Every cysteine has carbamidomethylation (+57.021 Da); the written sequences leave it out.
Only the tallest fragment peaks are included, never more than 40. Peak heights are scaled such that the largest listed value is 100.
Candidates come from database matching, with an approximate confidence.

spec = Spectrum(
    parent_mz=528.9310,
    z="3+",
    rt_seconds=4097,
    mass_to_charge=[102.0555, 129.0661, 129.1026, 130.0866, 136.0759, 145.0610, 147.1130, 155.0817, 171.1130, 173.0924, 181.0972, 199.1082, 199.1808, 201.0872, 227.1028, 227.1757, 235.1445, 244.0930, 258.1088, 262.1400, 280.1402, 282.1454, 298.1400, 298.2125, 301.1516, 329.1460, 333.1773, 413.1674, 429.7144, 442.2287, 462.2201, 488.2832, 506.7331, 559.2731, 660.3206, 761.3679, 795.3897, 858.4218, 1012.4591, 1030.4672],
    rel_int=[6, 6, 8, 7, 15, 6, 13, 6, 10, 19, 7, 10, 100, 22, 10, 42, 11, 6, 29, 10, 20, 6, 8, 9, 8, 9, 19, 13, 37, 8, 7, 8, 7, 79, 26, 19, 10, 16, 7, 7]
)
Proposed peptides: {"IIAEGAN[Deamidated]GPTTPEADK": "almost certain"}
PTMs: deamidation on N7
Chemical formula: C67H109N17O27
Calculated monoisotopic mass: 1583.7679 Da
Precursor mass error: +2.1 ppm
Stretches of unproven order: E4-A6, N7-G8
Annotation: imm E = 102.0555, internal GA = 129.0661, y1-H2O = 129.1026, y1-NH3 = 130.0866, y1 = 147.1130, internal GP = 155.0817, internal PT-CO = 171.1130, internal AE-CO = 173.0924, internal PT-H2O = 181.0972, internal PT = 199.1082, a2 = 199.1808, internal AE = 201.0872, internal PE = 227.1028, b2 = 227.1757, internal GAN[Deamidated] = 244.0930, internal AEG = 258.1088, y2 = 262.1400, y5(2+) = 280.1402, internal PEA = 298.1400, b3 = 298.2125, internal AEGA = 329.1460, y3 = 333.1773, internal PEAD = 413.1674, y8(2+) = 429.7144, y4 = 462.2201, y10-H2O(2+) = 506.7331, y5 = 559.2731, y6 = 660.3206, y7 = 761.3679, y8 = 858.4218, y10-H2O = 1012.4591, y10 = 1030.4672

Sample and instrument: The sample was sourced from Homo sapiens. Experimental condition: material: colorectal tissue, microdissected cells (FFPE); clinical group: adenoma. Digestion of the proteins employed trypsin. Ions fragmented via HCD.